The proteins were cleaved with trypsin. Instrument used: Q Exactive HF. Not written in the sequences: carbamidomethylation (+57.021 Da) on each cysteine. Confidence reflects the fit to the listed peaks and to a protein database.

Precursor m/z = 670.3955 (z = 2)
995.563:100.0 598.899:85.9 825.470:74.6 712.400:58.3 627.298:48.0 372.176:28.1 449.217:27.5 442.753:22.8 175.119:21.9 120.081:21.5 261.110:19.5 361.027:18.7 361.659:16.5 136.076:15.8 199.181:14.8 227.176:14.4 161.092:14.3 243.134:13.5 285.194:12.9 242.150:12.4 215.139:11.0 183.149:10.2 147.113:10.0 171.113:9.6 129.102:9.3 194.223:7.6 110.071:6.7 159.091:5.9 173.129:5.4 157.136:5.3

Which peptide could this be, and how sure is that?
- IEELLNILGIAAA	secure

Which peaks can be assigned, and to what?
161.092 y2; 243.134 b2; 372.176 b3; 825.470 b7; 995.563 b9; 215.139 a2; 171.113 internal LG; 199.181 internal LL-CO; 227.176 internal LL; 242.150 internal GIA

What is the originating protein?
EF-hand domain-containing protein (PPAR00522_LOCUS18351, A0A7S0YM00, Polytomella parva), residues 621 to 633.

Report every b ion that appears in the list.
b2, b3, b7 and b9.